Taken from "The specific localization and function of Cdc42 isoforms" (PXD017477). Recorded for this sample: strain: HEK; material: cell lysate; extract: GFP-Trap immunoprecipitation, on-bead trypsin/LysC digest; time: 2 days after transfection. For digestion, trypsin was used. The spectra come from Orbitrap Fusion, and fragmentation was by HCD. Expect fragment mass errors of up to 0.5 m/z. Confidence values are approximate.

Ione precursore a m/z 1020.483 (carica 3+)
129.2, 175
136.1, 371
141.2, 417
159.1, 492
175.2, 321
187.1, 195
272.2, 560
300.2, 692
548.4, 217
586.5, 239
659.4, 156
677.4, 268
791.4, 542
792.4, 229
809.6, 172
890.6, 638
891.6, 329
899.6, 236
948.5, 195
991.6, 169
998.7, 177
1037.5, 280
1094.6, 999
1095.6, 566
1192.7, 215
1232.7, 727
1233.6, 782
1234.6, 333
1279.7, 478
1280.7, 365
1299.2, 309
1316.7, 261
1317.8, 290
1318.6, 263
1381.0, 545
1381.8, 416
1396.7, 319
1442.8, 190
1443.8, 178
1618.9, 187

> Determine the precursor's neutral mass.
3058.427 Da; that is (m/z − 1.00728) times 3.

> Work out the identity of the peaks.
136.1 = imm. Y, 159.1 = imm. W, 175.2 = y1, 272.2 = a2, 300.2 = b2, 548.4 = y4, 659.4 = b5-H2O or y5-H2O, 677.4 = y5 or b5, 791.4 = y6, 809.6 = b13²⁺, 890.6 = y7, 891.6 = y7 M+1, 948.5 = b7, 991.6 = a8, 1037.5 = y8, 1094.6 = y9, 1095.6 = y9 M+1, 1279.7 = y11, 1280.7 = y11 M+1, 1299.2 = y22²⁺, 1316.7 = b11, 1381.0 = y23²⁺, 1442.8 = y12, 1443.8 = y12 M+1

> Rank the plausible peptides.
LWYTLDRAPEAWDYGQGFVNEEMIR
Confidence: 99%

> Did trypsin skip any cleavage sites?
The chain stayed uncut after R7, which makes 1.

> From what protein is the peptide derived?
NADH-cytochrome b5 reductase 3 (CYB5R3, P00387), residues 235 to 259.